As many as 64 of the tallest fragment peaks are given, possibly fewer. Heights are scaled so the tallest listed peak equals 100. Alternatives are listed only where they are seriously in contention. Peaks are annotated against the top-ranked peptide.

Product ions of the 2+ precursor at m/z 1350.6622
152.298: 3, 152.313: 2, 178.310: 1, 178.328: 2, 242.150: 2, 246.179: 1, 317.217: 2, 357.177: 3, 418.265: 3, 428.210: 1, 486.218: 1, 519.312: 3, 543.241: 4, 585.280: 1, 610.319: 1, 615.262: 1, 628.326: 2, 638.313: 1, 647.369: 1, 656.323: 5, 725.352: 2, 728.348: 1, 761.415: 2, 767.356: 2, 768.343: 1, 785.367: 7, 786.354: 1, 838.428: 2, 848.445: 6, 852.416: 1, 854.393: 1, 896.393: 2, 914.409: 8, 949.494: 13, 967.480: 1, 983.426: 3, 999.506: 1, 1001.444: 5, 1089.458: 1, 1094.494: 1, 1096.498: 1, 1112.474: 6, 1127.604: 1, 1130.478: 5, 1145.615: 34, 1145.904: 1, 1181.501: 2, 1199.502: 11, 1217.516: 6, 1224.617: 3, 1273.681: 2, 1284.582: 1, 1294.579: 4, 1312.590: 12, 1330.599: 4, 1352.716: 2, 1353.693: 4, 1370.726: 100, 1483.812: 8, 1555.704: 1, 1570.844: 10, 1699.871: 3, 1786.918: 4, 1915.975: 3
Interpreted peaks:
y2 +VK	246.179
y3 +A	317.217
y4 +T	418.265
y5 +T	519.312
y6 +Q	647.369
y7 +N	761.415
y8 +S	848.445
y9 +T	949.494
y11 +PV	1145.615
y12 +Q	1273.681
y13 +P	1370.726
y14 +L	1483.812
y15 +S	1570.844
y16 +E	1699.871
y17 +S	1786.918
y18 +E	1915.975
b4	428.210
b5 +D	543.241
b6 +L	656.323
b7 +E	785.367
b8 +E	914.409
b9 +S	1001.444
b10 +E	1130.478
b11 +S	1217.516
b12 +L	1330.599
b14 +PQ	1555.704
y11-H2O	1127.604
y13-H2O	1352.716
y13-NH3	1353.693
b6-H2O	638.313
b7-H2O	767.356
b7-NH3	768.343
b8-H2O	896.393
b9-H2O	983.426
b10-H2O	1112.474
b11-H2O	1199.502
b12-H2O	1312.590
a6	628.326
int(LQ)	242.150
int(DLQ)	357.177
int(QDLE)	486.218
int(PQPVTS)	610.319
Candidate: ADLQDLEESESLPQPVTSNQTTAVK (99%)
Mods: none
Calculated mass: 2699.3137 Da
Cleavages seen: 19 of 24

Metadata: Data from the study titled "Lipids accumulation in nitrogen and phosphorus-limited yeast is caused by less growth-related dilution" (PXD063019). The study's record names Yarrowia lipolytica and Rhodotorula toruloides. Conditions of this sample: strain: IFO0880; material: cells; method: label-free data-dependent acquisition, Orbitrap Fusion Lumos. The protease here was trypsin. Which fragmentation method? HCD.